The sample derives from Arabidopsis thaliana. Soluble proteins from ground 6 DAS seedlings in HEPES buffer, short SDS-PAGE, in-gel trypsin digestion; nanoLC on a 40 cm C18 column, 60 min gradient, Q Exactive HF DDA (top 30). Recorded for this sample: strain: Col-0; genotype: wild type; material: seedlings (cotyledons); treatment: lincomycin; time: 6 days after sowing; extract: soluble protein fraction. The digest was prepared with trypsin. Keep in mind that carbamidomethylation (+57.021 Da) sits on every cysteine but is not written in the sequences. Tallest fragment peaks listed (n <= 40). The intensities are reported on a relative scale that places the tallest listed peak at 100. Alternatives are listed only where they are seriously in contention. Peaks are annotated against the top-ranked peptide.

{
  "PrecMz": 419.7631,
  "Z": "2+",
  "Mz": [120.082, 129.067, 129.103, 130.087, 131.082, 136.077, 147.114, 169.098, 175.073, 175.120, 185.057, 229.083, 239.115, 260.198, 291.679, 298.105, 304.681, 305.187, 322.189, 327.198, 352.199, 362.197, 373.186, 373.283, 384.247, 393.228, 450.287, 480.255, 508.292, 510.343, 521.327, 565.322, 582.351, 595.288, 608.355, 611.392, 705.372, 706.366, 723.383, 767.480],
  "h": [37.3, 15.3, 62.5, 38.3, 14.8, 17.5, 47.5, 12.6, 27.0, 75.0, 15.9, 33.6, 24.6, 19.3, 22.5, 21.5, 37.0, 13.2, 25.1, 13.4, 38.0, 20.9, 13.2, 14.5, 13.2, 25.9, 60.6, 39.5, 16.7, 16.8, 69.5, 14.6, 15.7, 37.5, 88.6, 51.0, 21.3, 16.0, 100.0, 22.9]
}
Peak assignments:
mz,ion
129.067,b2
129.103,y1-H2O
130.087,y1-NH3
147.114,y1
260.198,y2
373.283,y3
384.247,y7 2+
510.343,y4
611.392,y5
767.480,y7
Potential peptides:
  AGVTHILK (prob. 99%)
Molecular formula: C38H67N11O10; Mass error: +5.3 ppm; Matched intensity: 24%; Cleavages seen: 7 of 7; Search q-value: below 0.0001; Neutral mass: 837.512 Da; Residues the ladder does not order: none